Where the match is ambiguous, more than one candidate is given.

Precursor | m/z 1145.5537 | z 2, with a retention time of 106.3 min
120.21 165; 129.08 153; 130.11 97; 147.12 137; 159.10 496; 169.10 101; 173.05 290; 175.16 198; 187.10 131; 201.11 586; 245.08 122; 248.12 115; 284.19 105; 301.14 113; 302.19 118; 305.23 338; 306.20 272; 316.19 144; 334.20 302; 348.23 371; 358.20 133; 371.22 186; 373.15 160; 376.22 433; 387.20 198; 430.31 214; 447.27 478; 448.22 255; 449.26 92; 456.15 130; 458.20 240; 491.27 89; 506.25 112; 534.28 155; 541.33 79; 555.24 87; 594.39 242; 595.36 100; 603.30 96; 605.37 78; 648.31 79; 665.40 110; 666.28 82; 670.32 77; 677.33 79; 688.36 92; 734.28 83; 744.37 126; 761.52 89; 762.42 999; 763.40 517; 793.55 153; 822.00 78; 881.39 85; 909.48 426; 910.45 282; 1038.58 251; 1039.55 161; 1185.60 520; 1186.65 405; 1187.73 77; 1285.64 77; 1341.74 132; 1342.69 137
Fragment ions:
mz,ion
147.12,y1 +K
248.12,y2 +T
305.23,y3 +G
376.22,y4 +A
447.27,y5 +A
594.39,y6 +F
665.40,y7 +A
762.42,y8 +P
909.48,y9 +F
1038.58,y10 +E
1185.60,y11 +F
1341.74,y13 +GV
793.55,y15^2 +PM[Oxidation]
822.00,y16^2 +G
201.11,b2 +TV
348.23,b3 +F
534.28,b4 +W
129.08,y1-H2O
358.20,y4-H2O
430.31,y5-NH3
744.37,y8-H2O
688.36,b6-NH3
173.05,a2
506.25,a4
677.33,a6
120.21,immonium F
159.10,immonium W
595.36,y6+i
763.40,y8+i
910.45,y9+i
1039.55,y10+i
1186.65,y11+i
1342.69,y13+i
Best candidate: TVFWNGPM[Oxidation]GVFEFPAFAAGTK
P(correct): 0.99
Elemental formula: C110H152N24O28S
Calculated monoisotopic mass: 2289.0929 Da
Error: -0.0 ppm
Matched intensity: 69%
Backbone bonds with an ion: 17 of 20
Protein match: Phosphoglycerate kinase (pgk, A0QWW3)
Organism: Mycolicibacterium smegmatis
Stretches of unproven order: T1-V2, P7-M8, G9-V10

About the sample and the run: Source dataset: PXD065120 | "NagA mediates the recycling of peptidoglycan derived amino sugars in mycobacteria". Derived from Mycolicibacterium smegmatis. Protein digestion was performed with trypsin. Note that the instrument was Orbitrap Fusion. MS2 resolution: low (0.5 m/z tolerance).